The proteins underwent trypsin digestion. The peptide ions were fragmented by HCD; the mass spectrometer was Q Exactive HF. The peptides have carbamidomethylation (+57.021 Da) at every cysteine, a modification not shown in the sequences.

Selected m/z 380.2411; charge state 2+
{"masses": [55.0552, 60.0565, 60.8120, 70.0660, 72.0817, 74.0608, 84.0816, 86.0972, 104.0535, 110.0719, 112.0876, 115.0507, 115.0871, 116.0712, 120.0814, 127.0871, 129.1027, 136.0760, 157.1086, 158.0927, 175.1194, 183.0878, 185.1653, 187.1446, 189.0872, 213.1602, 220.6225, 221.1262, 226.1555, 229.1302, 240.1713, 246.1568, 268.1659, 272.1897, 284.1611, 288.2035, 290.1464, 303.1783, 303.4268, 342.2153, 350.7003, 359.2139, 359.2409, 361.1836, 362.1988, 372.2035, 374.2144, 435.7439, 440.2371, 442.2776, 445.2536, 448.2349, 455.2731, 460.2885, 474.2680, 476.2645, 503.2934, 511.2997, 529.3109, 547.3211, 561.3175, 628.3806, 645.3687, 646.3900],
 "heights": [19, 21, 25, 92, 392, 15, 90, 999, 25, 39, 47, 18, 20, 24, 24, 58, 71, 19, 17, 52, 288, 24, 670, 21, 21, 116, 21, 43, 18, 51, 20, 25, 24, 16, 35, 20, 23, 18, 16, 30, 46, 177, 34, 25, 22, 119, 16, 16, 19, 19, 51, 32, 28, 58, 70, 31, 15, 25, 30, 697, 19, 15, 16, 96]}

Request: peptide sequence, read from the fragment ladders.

Since the precursor at m/z 380.2411 has charge 2+, its neutral mass is 758.468 Da.

Start at 19.018 (water plus a proton) and follow the y series from the C-terminus:
y1 175.1194: +156.1016 = R
y2 246.1568: +71.0374 = A
y3 359.2409: +113.0841 = L/I
y4 460.2885: +101.0476 = T
y5 547.3211: +87.0326 = S
y6 646.3900: +99.0689 = V
Delta (MH+ - last y): 113.08 = L/I

The match is the peptide LVSTLAR. Its calculated mass is 758.465 Da. Note that the steps do not separate L from I.

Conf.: 99%
Labelled peaks: imm(L/I) at 86.0972, y5 at 547.3211, a2 at 185.1653, imm(V) at 72.0817, y1 at 175.1194, b2 at 213.1602, y6 at 646.3900, y4 at 460.2885, y1-NH3 at 158.0927, y2-NH3 at 229.1302, imm(R-NH3) at 112.0876, y3 at 359.2409, y3-NH3 at 342.2153, y5-H2O at 529.3109, y2 at 246.1568, ST internal at 189.0872, y4-H2O at 442.2776, y1-H2O at 157.1086, y6-H2O at 628.3806, imm(T) at 74.0608